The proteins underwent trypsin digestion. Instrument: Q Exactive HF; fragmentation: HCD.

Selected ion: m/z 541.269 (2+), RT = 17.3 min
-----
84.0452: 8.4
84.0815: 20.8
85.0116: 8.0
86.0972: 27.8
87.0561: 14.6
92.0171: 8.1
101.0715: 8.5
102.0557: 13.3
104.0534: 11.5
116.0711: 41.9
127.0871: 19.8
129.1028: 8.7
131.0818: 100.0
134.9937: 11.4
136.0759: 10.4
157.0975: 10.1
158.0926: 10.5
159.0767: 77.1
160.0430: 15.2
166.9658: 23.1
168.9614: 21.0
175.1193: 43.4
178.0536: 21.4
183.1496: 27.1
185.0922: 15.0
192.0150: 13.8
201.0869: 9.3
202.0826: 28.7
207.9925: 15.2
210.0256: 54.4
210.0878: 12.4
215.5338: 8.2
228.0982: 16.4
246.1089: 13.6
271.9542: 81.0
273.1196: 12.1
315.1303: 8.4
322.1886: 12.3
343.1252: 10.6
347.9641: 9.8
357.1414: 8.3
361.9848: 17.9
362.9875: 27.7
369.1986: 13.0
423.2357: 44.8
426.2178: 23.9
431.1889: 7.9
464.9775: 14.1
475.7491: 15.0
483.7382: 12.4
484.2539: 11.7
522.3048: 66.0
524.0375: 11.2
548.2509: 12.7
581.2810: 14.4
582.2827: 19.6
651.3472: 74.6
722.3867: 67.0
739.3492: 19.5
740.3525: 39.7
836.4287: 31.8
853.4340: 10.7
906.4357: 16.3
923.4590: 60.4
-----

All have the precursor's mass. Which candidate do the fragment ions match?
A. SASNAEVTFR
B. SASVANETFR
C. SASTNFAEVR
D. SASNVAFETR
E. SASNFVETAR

Answer: A

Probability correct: 99%
Annotation: E-18 immonium (84.0452), N immonium (87.0561), E immonium (102.0557), a2 (131.0818), y1-17 (158.0926), b2 (159.0767), y1 (175.1193), int AE (201.0869), int SN (202.0826), b3-18 (228.0982), b3 (246.1089), int ASN (273.1196), int NAE (315.1303), y2 (322.1886), b4-17 (343.1252), y3 (423.2357), b5 (431.1889), y4 (522.3048), y5 (651.3472), y6 (722.3867), y7 (836.4287), y8-17 (906.4357), y8 (923.4590)